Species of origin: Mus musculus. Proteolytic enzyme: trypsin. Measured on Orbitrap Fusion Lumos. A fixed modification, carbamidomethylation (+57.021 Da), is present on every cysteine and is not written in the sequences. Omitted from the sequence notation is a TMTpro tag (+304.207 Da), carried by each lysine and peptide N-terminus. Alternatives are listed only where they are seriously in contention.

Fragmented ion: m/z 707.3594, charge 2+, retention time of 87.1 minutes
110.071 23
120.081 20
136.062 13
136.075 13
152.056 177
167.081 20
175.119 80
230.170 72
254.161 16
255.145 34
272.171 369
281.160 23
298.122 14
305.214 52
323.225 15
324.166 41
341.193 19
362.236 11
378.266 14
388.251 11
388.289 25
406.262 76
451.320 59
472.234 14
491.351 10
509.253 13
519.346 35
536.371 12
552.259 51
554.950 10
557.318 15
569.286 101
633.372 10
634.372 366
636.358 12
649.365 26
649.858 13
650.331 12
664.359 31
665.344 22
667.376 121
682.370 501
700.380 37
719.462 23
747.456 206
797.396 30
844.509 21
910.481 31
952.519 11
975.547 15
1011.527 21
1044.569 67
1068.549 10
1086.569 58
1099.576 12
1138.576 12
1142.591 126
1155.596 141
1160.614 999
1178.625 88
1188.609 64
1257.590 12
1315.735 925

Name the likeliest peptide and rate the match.
TIDLPMS(+79.97)PR
How sure: 0.99
Other contenders: -

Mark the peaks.
175.12	y1
254.16	y2-H2O
255.15	y2-NH3
272.17	y2
305.21	tag ion
341.19	y3-H3PO4
378.27	a1
406.26	b1
472.23	y4-H3PO4
491.35	a2
519.35	b2
569.29	y5-H3PO4
634.37	b3
682.37	y6-H3PO4
719.46	a4
747.46	b4
797.40	y7-H3PO4
844.51	b5
910.48	y8-H3PO4
975.55	b6
1044.57	b7-H3PO4

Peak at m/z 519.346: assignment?
The peak at m/z 519.346 belongs to b2, i.e. the first 2 residues (TI), charge 1+.

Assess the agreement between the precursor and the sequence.
Computed m/z 707.3602, giving -1.2 ppm error.